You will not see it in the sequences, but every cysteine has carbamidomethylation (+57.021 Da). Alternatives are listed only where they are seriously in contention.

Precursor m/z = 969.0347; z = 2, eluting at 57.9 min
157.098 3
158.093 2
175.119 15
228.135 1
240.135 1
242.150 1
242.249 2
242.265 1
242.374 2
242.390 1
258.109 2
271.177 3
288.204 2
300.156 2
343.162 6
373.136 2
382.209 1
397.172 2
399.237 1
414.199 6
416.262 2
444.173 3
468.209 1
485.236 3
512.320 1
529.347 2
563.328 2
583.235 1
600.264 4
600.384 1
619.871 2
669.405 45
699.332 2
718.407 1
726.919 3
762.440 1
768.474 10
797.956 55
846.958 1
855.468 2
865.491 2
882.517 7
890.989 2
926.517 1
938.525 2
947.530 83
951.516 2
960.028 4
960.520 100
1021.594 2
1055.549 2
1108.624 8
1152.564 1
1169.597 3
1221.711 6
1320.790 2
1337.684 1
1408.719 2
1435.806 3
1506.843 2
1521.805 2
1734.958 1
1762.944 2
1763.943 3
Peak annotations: [(175.119, "y(1) +R"), (288.204, "y(2) +L"), (416.262, "y(3) +Q"), (529.347, "y(4) +L"), (600.384, "y(5) +A"), (768.474, "y(7) +PA"), (882.517, "y(8) +N"), (563.328, "y(10)++ +SR"), (619.871, "y(11)++ +I"), (669.405, "y(12)++ +V"), (726.919, "y(13)++ +D"), (762.440, "y(14)++ +A"), (797.956, "y(15)++ +A"), (855.468, "y(16)++ +D"), (890.989, "y(17)++ +A"), (157.098, "b(1) +(carb)-L"), (228.135, "b(2) +A"), (343.162, "b(3) +D"), (414.199, "b(4) +A"), (485.236, "b(5) +A"), (600.264, "b(6) +D"), (699.332, "b(7) +V"), (1055.549, "b(10) +ISR"), (1169.597, "b(11) +N"), (1337.684, "b(13) +PA"), (1408.719, "b(14) +A"), (1521.805, "b(15) +L"), (1762.944, "b(17) +QL"), (158.093, "y(1)-NH3"), (271.177, "y(2)-NH3"), (399.237, "y(3)-NH3"), (512.320, "y(4)-NH3"), (865.491, "y(8)-NH3"), (1021.594, "y(9)-NH3"), (1108.624, "y(10)-NH3"), (1221.711, "y(11)-NH3"), (1435.806, "y(13)-NH3"), (718.407, "y(13)-NH3++"), (1506.843, "y(14)-NH3"), (846.958, "y(16)-NH3++"), (1763.943, "y(17)-NH3"), (1152.564, "b(11)-NH3"), (1734.958, "a(17)"), (960.028, "p-H2O++"), (960.520, "p-NH3++"), (240.135, "int. PAA"), (242.150, "int. LQ"), (258.109, "int. ADA"), (373.136, "int. DAAD")]
First choice: (carb)-LADAADVISRNPAALQLR, leaning, 75%; or something else, doubtful, 25%
Precursor neutral mass: 1936.055 Da

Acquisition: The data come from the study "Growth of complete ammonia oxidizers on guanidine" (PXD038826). Taxon: Candidatus Nitrospira inopinata. The proteins underwent trypsin digestion. The measurements used Q Exactive HF as the mass spectrometer and HCD for fragmentation.